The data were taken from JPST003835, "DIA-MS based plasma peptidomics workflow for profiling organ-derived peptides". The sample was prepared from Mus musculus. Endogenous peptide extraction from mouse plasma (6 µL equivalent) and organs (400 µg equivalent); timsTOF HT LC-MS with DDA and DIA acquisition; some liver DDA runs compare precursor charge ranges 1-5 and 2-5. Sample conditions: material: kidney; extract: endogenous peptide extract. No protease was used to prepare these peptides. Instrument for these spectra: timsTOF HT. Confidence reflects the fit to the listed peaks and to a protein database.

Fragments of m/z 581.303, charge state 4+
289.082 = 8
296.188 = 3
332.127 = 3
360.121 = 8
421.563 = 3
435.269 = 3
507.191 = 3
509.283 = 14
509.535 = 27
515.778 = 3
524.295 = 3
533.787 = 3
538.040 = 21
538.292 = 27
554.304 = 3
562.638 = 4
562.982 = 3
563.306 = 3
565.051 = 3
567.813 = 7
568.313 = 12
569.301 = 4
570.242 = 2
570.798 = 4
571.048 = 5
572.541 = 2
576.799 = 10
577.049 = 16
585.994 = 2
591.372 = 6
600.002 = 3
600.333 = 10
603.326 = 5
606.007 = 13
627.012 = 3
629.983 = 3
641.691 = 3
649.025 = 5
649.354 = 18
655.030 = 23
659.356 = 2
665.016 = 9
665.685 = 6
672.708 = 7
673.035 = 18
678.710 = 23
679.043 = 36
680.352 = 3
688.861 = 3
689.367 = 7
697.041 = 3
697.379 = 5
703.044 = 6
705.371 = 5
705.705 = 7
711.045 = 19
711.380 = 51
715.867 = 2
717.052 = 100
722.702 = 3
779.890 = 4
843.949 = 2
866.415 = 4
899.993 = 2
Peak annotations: 289.082 (b2), 296.188 (y4++), 332.127 (a3), 360.121 (b3), 421.563 (y10+++), 435.269 (y3), 507.191 (b4), 509.283 (y17++++), 509.535 (y17++++ iso1), 515.778 (y8-NH3++), 524.295 (y8++), 538.040 (y18++++), 538.292 (y18++++ iso1), 567.813 (y9++), 568.313 (y14+++), 576.799 (p-H2O++++), 577.049 (p-NH3++++), 591.372 (y4), 606.007 (y15+++), 629.983 (b16+++), 655.030 (y16+++), 678.710 (y17+++), 679.043 (y17+++ iso1), 680.352 (y11-NH3++), 688.861 (y11++), 689.367 (y5-NH3), 715.867 (y12-NH3++), 717.052 (y18+++), 866.415 (b15++), 899.993 (y15-NH3++)
Candidate: [Acetyl]-MDAFIRVANQSQGRDRLFR
Certainty: 0.99
Intensity explained: 63%; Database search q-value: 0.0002; Source protein: Peroxisomal membrane protein 11A (Pex11a, Q9Z211); Location: 1-19